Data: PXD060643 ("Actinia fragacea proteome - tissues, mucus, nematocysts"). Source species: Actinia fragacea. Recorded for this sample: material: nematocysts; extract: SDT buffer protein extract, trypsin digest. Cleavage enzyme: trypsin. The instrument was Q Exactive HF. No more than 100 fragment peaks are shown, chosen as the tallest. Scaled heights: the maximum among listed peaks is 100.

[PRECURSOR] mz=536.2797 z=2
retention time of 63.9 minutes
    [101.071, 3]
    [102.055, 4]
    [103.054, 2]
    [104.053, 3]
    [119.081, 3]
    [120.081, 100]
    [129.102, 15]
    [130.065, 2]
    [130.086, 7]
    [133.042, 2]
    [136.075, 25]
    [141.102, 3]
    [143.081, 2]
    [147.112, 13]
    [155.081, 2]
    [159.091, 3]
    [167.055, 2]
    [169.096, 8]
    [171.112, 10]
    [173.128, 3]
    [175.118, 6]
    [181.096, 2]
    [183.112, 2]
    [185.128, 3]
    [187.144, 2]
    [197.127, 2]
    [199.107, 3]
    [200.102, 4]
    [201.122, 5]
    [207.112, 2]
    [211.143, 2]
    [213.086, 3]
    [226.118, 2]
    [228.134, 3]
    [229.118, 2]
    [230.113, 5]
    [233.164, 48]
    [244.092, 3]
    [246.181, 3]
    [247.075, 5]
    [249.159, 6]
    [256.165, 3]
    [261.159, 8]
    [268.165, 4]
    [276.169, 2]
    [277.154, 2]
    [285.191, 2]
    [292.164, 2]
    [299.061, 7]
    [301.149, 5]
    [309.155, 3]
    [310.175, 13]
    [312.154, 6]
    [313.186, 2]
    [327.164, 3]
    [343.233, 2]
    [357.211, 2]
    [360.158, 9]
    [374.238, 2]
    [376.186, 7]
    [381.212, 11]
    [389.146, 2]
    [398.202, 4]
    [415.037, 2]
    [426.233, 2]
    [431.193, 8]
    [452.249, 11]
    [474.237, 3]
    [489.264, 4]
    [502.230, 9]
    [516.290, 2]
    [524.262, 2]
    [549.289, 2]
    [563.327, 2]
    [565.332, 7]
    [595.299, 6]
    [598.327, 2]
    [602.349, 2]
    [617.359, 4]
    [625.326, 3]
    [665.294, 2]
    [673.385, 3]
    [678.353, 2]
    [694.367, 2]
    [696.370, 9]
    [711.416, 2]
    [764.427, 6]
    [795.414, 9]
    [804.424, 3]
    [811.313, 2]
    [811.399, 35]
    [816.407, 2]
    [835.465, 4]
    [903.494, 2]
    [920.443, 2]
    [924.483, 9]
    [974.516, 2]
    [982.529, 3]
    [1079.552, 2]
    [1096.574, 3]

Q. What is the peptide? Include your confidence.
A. FLDMLAAYK
Assignment confidence: 99%

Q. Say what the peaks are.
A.
* 104.05 = immonium M
* 120.08 = immonium F
* 129.10 = y1-H2O
* 130.09 = y1-NH3
* 136.08 = immonium Y
* 143.08 = int. AA
* 147.11 = y1
* 185.13 = int. LA
* 201.12 = int. LD-CO
* 229.12 = int. LD
* 233.16 = a2
* 247.08 = int. DM
* 256.17 = int. LAA
* 261.16 = b2
* 292.16 = y2-H2O
* 310.18 = y2
* 360.16 = int. LDM
* 376.19 = b3
* 381.21 = y3
* 431.19 = int. DMLA
* 452.25 = y4
* 565.33 = y5
* 696.37 = y6
* 811.40 = y7
* 924.48 = y8